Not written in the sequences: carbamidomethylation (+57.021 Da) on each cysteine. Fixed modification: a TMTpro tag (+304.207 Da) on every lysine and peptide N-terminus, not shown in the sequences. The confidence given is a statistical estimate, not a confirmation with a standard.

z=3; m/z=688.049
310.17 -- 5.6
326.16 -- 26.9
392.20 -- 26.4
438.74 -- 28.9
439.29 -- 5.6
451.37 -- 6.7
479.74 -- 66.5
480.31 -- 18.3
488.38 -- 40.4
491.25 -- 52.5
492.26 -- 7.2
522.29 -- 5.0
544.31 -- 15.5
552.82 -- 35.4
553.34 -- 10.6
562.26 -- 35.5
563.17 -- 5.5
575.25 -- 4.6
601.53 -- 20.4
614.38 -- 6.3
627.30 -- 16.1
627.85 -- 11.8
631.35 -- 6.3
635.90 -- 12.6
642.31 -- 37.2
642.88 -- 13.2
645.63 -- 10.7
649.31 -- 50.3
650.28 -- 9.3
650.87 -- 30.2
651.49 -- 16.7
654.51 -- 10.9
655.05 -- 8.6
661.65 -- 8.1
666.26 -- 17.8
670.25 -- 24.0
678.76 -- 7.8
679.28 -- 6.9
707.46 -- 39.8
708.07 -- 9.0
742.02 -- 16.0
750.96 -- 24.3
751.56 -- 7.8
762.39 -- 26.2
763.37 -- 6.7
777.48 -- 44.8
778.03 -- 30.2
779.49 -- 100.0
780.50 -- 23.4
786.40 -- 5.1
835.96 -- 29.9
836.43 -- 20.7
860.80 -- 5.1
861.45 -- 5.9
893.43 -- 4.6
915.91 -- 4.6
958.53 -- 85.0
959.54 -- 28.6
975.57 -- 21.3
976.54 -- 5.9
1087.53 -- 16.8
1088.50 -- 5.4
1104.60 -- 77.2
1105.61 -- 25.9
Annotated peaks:
y3 +CGR: 392.20
y4 +V: 491.25
y5 +A: 562.26
y6 +S: 649.31
y7 +L: 762.39
y8 +V: 861.45
y9 +P: 958.53
y9^2: 479.74
y10 +E: 1087.53
y12^2 +PV: 642.31
b3 +VFD: 666.26
b4 +L: 779.49
b6 +PV: 975.57
b7 +E: 1104.60
b8^2 +P: 601.53
b9^2 +V: 650.87
b10^2 +L: 707.46
b11^2 +S: 750.96
b12^2 +A: 786.40
b13^2 +V: 835.96
b14^2 +C: 915.91
y6-18: 631.35
b11-18^2: 742.02
b12-18^2: 777.48
y10^2 or y5-18: 544.31
y4 iso1: 492.26
y5 iso1: 563.17
y6 iso1: 650.28
y7 iso1: 763.37
b4 iso1: 780.50
y9 iso1: 959.54
b6 iso1: 976.54
y10 iso1: 1088.50
b7 iso1: 1105.61
Suggested sequence: VFDLPVEPVLSAVCGR (99%)
Formula: C87[13C]7H153N21[15N]2O26S
Calculated monoisotopic mass: 2061.1253 Da
Share of listed intensity explained: 70%
Protein's organism: Streptomyces formicae

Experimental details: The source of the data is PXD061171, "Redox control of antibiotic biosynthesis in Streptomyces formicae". The sample comes from Streptomyces formicae. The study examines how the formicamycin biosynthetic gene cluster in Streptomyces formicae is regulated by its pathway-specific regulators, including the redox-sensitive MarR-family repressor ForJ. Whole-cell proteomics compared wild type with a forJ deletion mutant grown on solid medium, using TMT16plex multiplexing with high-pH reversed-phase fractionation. The protease here was trypsin. Spectra from Orbitrap Eclipse, fragmentation method CID. Low-resolution MS/MS; allow 0.5 m/z on fragment masses.